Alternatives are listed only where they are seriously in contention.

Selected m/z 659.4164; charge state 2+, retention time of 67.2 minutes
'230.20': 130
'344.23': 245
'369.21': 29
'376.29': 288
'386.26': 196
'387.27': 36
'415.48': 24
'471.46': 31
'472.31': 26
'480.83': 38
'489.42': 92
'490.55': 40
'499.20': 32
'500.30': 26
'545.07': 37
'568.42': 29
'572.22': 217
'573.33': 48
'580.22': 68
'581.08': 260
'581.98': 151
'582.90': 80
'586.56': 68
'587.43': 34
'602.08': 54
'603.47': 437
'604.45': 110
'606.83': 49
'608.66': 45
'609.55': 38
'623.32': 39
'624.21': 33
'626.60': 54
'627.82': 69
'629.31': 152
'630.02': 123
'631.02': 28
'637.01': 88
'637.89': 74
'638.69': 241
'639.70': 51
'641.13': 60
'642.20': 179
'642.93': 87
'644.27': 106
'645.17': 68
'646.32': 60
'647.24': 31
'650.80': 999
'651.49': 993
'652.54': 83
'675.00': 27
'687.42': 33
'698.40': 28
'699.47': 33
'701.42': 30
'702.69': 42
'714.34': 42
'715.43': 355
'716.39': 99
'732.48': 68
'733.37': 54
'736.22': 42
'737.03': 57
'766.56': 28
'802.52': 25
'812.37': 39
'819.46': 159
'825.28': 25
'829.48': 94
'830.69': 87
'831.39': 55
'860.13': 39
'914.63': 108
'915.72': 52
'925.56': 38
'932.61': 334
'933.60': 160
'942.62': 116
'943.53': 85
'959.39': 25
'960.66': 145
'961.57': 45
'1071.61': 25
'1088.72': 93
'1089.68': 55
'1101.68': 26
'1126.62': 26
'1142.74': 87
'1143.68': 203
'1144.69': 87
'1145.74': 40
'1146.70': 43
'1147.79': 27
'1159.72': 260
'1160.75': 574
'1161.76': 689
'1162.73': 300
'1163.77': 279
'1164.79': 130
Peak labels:
* 650.80 = p-H2O++
* 603.47 = y3
* 715.43 = b4
* 932.61 = y6
* 376.29 = y1
* 386.26 = b1
* 933.60 = y6 iso1
* 942.62 = b6
* 604.45 = y3 iso1
* 914.63 = y6-H2O or a6
* 716.39 = b4 iso1
* 829.48 = b5
* 489.42 = y2
* 943.53 = b6 iso1
* 732.48 = y4
* 490.55 = y2 iso1
* 812.37 = b5-NH3
* 925.56 = b6-NH3
* 387.27 = b1 iso1
* 687.42 = a4
* 471.46 = y2-H2O
* 568.42 = b3-H2O
* 698.40 = b4-NH3
Suggested sequence: [TMT6plex]-RTVENIK[TMT6plex]
How sure: near certain, 99%
Calculated monoisotopic mass: 1316.8182 Da; Mass error: +0.1 ppm; Backbone bonds with an ion: 5 of 6; Neutral mass: 1316.818 Da; Residues whose order the peaks leave open: T2-V3

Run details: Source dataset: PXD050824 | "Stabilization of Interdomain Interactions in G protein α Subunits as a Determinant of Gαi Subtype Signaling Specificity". The sample derives from Homo sapiens. Digestion of the proteins employed trypsin. The peptide ions were fragmented by CID; the mass spectrometer was Orbitrap Fusion. Expect fragment mass errors of up to 0.5 m/z.